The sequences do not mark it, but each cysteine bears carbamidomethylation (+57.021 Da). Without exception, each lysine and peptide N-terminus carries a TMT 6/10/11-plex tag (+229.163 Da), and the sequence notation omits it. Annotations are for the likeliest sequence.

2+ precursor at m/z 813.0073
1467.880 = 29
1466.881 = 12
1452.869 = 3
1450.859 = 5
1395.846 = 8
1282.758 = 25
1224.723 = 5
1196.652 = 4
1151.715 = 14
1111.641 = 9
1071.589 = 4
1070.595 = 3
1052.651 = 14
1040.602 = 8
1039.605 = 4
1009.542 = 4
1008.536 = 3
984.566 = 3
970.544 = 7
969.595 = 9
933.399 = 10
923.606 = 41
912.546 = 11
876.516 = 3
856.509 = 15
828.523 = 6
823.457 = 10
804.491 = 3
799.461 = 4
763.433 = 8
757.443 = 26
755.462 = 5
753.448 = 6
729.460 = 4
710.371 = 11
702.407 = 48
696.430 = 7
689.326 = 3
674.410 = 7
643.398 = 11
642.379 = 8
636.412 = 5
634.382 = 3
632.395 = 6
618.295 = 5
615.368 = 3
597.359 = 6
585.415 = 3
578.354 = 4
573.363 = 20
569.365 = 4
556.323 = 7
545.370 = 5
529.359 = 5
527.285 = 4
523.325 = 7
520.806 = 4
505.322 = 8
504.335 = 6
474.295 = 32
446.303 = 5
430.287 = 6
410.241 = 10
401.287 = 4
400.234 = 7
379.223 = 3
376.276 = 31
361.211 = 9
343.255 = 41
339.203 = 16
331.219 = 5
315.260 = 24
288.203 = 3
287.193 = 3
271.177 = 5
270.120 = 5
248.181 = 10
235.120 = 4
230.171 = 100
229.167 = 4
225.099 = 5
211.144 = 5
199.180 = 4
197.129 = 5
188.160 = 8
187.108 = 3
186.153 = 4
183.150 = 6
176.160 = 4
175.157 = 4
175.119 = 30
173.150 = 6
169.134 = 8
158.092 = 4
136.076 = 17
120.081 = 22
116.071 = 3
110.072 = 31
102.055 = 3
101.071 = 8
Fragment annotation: y1 = 175.119, y2 = 288.203, y3 = 401.287, y5 = 585.415, y8 = 923.606, y9 = 1052.651, y10 = 1151.715, y11 = 1282.758, b1 = 343.255, b2 = 474.295, b3 = 573.363, b4 = 702.407, b5 = 799.461, b6 = 912.546, b7 = 1040.602, b8 = 1111.641, b9 = 1224.723, y1-NH3 = 158.092, y2-NH3 = 271.177, a1 = 315.260, a2 = 446.303, a3 = 545.370, a4 = 674.410, parent-NH3²⁺ = 804.491, internal PLQ = 339.203, internal PLQA = 410.241, internal PLQAI = 523.325, internal PLQAIL = 636.412, imm Q = 101.071, imm E = 102.055, whole tag = 230.171
Best match: LMVEPLQAILIR - high, 99%
PTMs: only the fixed ones | Error: +3.2 ppm | Explained intensity: 50% | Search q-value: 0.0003 | Protein match: Cullin-2 (CUL2, Q13617) | Taxon: Homo sapiens | Measured neutral mass: 1624.000 Da | Order not shown by the fragments: none

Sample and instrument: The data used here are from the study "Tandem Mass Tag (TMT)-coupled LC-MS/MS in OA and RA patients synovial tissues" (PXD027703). This sample is of Homo sapiens origin. The sample: run type: fraction series; material: synovial tissue; mixed groups: rheumatoid arthritis pools and osteoarthritis pools; extract: high pH reversed-phase peptide fraction. Protein cleavage by trypsin. Instrument and fragmentation method: Q Exactive, HCD.